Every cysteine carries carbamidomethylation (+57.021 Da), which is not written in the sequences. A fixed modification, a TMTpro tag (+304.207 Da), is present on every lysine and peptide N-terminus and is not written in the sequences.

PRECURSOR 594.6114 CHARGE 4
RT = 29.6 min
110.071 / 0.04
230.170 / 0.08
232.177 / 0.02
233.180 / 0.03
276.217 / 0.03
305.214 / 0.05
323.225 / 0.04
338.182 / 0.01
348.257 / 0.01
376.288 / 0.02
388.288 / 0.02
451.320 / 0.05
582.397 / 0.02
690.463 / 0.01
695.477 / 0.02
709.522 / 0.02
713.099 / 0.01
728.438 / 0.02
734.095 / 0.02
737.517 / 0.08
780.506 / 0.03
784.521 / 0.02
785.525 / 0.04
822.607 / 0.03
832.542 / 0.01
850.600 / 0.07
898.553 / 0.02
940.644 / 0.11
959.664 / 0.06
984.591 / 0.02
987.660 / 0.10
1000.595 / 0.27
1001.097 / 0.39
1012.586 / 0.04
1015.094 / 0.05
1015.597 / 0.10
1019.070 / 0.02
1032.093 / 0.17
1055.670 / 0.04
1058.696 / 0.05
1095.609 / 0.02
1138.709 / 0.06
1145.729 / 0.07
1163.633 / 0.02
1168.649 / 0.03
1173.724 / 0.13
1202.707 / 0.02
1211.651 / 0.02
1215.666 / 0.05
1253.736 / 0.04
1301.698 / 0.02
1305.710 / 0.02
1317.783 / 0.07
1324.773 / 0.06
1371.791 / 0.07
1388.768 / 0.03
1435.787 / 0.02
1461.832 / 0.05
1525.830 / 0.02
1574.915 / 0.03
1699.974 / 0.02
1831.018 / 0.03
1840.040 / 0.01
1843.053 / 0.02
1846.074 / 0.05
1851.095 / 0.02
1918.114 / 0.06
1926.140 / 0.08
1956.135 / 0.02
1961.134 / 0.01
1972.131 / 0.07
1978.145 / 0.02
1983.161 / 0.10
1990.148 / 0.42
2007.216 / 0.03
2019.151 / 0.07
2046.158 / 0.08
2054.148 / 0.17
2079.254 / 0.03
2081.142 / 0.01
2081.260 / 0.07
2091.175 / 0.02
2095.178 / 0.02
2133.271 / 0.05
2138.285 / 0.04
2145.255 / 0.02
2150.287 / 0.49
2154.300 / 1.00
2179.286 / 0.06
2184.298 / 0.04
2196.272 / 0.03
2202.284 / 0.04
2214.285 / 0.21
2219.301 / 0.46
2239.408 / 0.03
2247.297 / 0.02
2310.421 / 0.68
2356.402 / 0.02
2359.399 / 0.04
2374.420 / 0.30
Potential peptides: {"KIHADM(ox)DGKK": 0.90}
PTMs: oxidation on M6 | Elemental formula: C80[13C]28H183N19[15N]8O28S | Backbone bonds with an ion: 8 of 9 | Protein match: Pleckstrin and Sec7 domain containing 3 (Psd3, A0A8I5Y8H6) | Residues: 1043-1052 | Precursor neutral mass: 2374.416 Da | Order not shown by the fragments: G8-K9
Fragment matches: 451.32 is y1; 940.64 is y3; 1055.67 is y4; 1202.71 is y5; 1388.77 is y7; 1525.83 is y8; 737.52 is b1; 850.60 is b2; 987.66 is b3; 1058.70 is b4; 1173.72 is b5; 1435.79 is b7; 1138.71 is y5-CH4SO; 1253.74 is y6-CH4SO; 1324.77 is y7-CH4SO; 1461.83 is y8-CH4SO; 1574.92 is y9-CH4SO; 1371.79 is b7-CH4SO; 709.52 is a1; 822.61 is a2; 959.66 is a3; 1145.73 is a5; 110.07 is immonium H; 305.21 is tag ion

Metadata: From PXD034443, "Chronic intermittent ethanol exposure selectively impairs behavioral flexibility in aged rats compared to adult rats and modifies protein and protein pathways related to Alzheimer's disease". Sample source (organism): Rattus norvegicus. The sample: material: hippocampus; time: young adult (8 weeks old at start); tmt mix: ethanol gavage and water gavage rats; fraction: 14. The proteins had been digested by trypsin. Source instrument: Q Exactive HF.